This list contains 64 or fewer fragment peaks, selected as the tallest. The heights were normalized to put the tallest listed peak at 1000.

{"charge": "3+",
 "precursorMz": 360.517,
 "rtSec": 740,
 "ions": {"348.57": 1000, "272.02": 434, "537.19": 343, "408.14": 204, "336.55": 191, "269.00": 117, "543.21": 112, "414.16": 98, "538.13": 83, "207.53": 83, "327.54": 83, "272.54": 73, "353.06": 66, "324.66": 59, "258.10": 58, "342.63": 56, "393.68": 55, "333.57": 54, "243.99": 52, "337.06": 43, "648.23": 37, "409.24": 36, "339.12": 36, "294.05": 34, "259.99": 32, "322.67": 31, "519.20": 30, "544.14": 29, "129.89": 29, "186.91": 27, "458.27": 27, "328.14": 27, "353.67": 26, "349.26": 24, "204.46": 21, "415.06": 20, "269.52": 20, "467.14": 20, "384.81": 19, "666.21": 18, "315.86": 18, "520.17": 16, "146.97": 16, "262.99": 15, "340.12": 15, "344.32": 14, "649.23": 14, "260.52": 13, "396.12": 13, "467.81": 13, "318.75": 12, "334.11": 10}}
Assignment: EM(ox)MKIFHK
Posterior probability: 25%
Runners-up: EMM(ox)KIFHK (confidence 20%); anything else (confidence 55%)
The site of the modification is ambiguous.
Precursor neutral mass: 1078.529 Da
Peak labels (first sequence): 269.00 [b4++], 336.55 [y5++], 408.14 [b3], 409.24 [b3 isotope], 414.16 [y3-NH3], 415.06 [y3-NH3 isotope]

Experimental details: The sample was taken from Homo sapiens. The sample: material: blood serum; extract: polymeric IgA1 fraction. Proteins were digested with trypsin. The mass spectrometer was LTQ Orbitrap Velos. Fragment m/z values are accurate only to about 0.5.